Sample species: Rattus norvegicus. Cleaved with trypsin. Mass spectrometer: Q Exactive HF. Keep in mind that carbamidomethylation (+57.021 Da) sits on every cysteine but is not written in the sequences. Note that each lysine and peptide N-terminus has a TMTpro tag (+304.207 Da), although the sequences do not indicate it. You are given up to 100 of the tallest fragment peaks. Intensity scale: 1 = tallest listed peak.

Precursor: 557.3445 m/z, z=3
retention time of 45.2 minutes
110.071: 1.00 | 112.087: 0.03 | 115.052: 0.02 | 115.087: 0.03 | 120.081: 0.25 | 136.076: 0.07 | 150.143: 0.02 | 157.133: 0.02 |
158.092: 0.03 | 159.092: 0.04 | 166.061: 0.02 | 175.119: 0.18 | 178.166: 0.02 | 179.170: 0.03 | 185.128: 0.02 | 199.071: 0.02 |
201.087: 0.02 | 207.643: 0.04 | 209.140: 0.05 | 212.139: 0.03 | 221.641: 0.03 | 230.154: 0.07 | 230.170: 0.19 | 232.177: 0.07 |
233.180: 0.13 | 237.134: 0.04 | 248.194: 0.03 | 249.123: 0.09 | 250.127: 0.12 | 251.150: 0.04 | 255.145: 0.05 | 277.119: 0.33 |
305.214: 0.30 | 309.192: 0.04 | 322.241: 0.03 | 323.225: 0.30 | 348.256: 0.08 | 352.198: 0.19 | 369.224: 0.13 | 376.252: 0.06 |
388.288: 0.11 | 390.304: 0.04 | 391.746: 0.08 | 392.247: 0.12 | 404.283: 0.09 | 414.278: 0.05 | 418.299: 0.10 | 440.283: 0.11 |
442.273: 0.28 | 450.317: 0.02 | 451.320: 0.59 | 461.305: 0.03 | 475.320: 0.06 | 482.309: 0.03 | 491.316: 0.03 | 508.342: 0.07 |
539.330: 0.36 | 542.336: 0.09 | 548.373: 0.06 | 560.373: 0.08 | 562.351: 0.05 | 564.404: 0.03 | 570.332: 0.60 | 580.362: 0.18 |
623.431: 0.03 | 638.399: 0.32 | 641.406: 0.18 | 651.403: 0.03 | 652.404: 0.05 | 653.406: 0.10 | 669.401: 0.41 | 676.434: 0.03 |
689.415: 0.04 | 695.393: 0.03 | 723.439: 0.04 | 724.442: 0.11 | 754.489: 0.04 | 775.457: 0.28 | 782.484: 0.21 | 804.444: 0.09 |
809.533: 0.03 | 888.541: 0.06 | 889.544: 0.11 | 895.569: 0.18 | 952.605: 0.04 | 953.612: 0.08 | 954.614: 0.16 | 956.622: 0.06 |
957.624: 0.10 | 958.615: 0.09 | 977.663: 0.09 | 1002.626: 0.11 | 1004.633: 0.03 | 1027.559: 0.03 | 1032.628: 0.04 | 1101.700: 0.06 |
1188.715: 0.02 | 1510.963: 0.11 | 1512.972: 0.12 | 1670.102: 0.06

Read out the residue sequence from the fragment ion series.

Precursor: m/z 557.3445; charge: 3+; neutral mass: 1669.012 Da.

Beginning at water plus a proton (19.018), read the y ions from the C-terminus:
y1 175.119: +156.101 = R
y3 369.224: +194.105 = a mass that would fit P + P
y4 482.309: +113.085 = L/I
y5 539.330: +57.021 = G
y6 638.399: +99.069 = V
y7 775.457: +137.058 = H
y8 888.541: +113.084 = L/I
Last y ion to MH+: 781.48 = a gap (residues unknown)

The b series is read from the N-terminus and starts from a proton (1.007):
b1 442.273: +441.266 = H with the terminal +304.21
b2 570.332: +128.059 = Q
b3 669.401: +99.069 = V
b4 782.484: +113.083 = L/I
b5 895.569: +113.085 = L/I
b6 1032.628: +137.059 = H
b 1188.715: +156.087 = a gap that could be R, or G + V

Sequence with mass gaps: HQVLLHVGL[194.105]R. L is written for L/I.

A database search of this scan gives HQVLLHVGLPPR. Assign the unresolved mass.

The gap of 194.105 is PP, calculated 194.106.
The whole peptide comes to 1669.011 Da, against 1669.012 measured.

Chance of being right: 0.99
Interpreted peaks: [(110.071, "H immonium"), (112.087, "R-NH3 immonium"), (158.092, "y1-NH3"), (175.119, "y1"), (209.140, "HV-CO internal"), (221.641, "b1 2+"), (237.134, "HV internal"), (251.150, "LH internal"), (255.145, "y2-NH3"), (305.214, "whole tag"), (352.198, "y3-NH3"), (369.224, "y3"), (391.746, "b4 2+"), (414.278, "a1"), (442.273, "b1"), (482.309, "y4"), (539.330, "y5"), (542.336, "a2"), (570.332, "b2"), (638.399, "y6"), (641.406, "a3"), (651.403, "b9 2+"), (669.401, "b3"), (754.489, "a4"), (775.457, "y7"), (782.484, "b4"), (888.541, "y8"), (895.569, "b5"), (1004.633, "a6"), (1032.628, "b6"), (1188.715, "b8")]